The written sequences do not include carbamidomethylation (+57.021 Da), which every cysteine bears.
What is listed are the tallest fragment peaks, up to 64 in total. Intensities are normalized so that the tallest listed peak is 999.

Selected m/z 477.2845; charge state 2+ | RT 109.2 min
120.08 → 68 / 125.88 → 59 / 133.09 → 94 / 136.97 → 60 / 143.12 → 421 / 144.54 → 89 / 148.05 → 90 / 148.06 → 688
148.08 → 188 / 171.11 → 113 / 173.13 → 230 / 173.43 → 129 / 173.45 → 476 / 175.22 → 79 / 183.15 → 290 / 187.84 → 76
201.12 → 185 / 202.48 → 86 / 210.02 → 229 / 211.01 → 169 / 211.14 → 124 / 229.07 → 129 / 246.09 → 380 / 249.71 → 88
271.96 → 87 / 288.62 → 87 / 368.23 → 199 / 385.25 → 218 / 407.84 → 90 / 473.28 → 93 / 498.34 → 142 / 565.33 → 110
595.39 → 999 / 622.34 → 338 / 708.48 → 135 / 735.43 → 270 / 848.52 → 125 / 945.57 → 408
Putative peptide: MNLPLPLR [0.99]
Molecular formula: C43H76N12O10S
Calculated mass: 952.5528 Da
Matched intensity: 28%
Bond coverage: 4 of 7
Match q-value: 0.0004
Residues whose order the peaks leave open: M1-N2, P6-R8
Labelled peaks: 229.07: b2-NH3 | 246.09: b2 | 368.23: y3-NH3 | 385.25: y3 | 498.34: y4 | 595.39: y5 | 708.48: y6

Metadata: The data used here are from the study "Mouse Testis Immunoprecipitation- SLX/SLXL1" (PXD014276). Source organism: Mus musculus. Experimental condition: material: testis lysate; treatment: SLX/SLXL1 antibody immunoprecipitation. Protease used: trypsin. Fragmentation was done with HCD.